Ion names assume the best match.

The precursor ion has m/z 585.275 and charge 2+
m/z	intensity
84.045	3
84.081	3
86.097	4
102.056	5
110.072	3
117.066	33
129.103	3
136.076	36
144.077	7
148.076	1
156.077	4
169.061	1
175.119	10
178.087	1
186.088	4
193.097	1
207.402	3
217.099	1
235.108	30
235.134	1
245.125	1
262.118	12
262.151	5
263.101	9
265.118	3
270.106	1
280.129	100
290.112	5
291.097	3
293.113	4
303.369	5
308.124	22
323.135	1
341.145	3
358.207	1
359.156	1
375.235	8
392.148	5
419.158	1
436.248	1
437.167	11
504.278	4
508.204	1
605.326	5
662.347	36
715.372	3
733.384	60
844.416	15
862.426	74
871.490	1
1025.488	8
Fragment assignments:
175.119 → y1 +R
262.151 → y2 +S
375.235 → y3 +I
504.278 → y4 +E
605.326 → y5 +T
662.347 → y6 +G
733.384 → y7 +A
862.426 → y8 +E
1025.488 → y9 +Y
308.124 → b2 +[Carbamidomethyl]-SY
437.167 → b3 +E
508.204 → b4 +A
245.125 → y2-NH3
358.207 → y3-NH3
715.372 → y7-H2O
844.416 → y8-H2O
290.112 → b2-H2O
419.158 → b3-H2O
117.066 → a1
280.129 → a2
265.118 → int. YE-CO
293.113 → int. YE
359.156 → int. EAGT
84.045 → immonium E-H2O
86.097 → immonium L/I
102.056 → immonium E
136.076 → immonium Y
Proposed sequence: [Carbamidomethyl]-SYEAGTEISR - 80%
Precursor neutral mass: 1168.535 Da

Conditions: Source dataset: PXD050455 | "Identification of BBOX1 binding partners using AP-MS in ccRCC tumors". The sample under study is from Homo sapiens. Experimental condition: material: cell-derived xenograft tumor; extract: HA-agarose immunoprecipitate, tryptic digest. The peptides come from proteins digested with trypsin. Fragmentation was carried out by HCD, with Q Exactive HF as the instrument.